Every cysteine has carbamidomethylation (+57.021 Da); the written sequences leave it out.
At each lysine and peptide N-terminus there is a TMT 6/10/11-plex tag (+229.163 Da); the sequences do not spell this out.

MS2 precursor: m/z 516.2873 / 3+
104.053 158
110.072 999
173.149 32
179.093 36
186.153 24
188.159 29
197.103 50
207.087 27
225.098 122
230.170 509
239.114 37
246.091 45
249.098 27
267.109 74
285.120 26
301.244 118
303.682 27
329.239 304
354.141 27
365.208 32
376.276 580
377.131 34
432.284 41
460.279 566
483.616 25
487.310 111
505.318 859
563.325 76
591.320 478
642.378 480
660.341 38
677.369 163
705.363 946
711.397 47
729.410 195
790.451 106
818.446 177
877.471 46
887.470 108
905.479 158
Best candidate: VMMNLSHEK
Probability correct: 99%
Runners-up: n/a
PTMs: only the fixed ones
Formula: C61[13C]8H117N15[15N]2O18S2
Precursor mass error: -0.8 ppm
Explained intensity: 96%
Cleavages seen: 8 of 8
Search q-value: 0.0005
Taxon: Homo sapiens
Measured neutral mass: 1545.840 Da
Order not shown by the fragments: none
Ions assigned: 376.276 -> y1 | 505.318 -> y2 | 642.378 -> y3 | 729.410 -> y4 | 365.208 -> y4²⁺ | 329.239 -> b1 | 460.279 -> b2 | 591.320 -> b3 | 705.363 -> b4 | 818.446 -> b5 | 905.479 -> b6 | 487.310 -> y2-H2O | 711.397 -> y4-H2O | 887.470 -> b6-H2O | 301.244 -> a1 | 432.284 -> a2 | 563.325 -> a3 | 677.369 -> a4 | 790.451 -> a5 | 197.103 -> int. SH-CO | 207.087 -> int. SH-H2O | 225.098 -> int. SH | 239.114 -> int. HE-CO | 246.091 -> int. MN | 249.098 -> int. HE-H2O | 267.109 -> int. HE | 354.141 -> int. SHE | 377.131 -> int. MMN | 104.053 -> imm(M) | 110.072 -> imm(H) | 230.170 -> intact tag

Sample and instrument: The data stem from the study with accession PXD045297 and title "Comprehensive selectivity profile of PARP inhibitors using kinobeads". Material from Homo sapiens was analysed. The sample: material: lysate mix of HEK293, K-562, HepG2 cells and placenta; method: kinobeads pull-down, TMT labelled. Proteolytic enzyme: trypsin.